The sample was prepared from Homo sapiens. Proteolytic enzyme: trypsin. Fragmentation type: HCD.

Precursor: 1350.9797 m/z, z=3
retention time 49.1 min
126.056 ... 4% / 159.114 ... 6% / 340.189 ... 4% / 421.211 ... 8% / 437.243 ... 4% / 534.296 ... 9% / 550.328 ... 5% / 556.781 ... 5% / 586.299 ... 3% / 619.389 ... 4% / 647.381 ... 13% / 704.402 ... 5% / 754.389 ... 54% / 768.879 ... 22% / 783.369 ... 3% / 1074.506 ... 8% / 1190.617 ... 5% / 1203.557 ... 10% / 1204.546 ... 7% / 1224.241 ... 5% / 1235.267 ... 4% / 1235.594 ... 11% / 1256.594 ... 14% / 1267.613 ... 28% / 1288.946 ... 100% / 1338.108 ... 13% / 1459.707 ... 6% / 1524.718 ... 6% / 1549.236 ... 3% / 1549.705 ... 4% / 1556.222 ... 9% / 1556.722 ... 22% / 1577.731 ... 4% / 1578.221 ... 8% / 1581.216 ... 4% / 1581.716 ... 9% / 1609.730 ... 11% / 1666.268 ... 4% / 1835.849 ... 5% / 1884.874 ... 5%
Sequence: SVPPPELIGPM(ox)LEPGDEEPQQEEPPTESRDPAPGQER
How sure: 0.90
Alternatives: n/a
Formula: C172H268N46O65S | Matched intensity: 71% | From protein: X antigen family member 3 (XAGE3, Q8WTP9) | Observed mass: 4049.917 Da
Explained peaks: 159.114 is a2, 340.189 is int(PEL), 421.211 is int(PPPE), 437.243 is int(PPEL), 534.296 is int(PPPEL), 550.328 is int(PPELI), 556.781 is y10²⁺, 586.299 is y5, 647.381 is int(PPPELI), 754.389 is y7, 768.879 is y14²⁺, 1074.506 is y19²⁺, 1203.557 is y21²⁺, 1256.594 is y34³⁺, 1288.946 is y35³⁺, 1338.108 is y24²⁺, 1577.731 is y29-CH4SO²⁺, 1578.221 is y29-CH4SO²⁺ isotope, 1581.216 is y28²⁺, 1581.716 is y28²⁺ isotope, 1609.730 is y29²⁺, 1666.268 is y30²⁺, 1835.849 is y33²⁺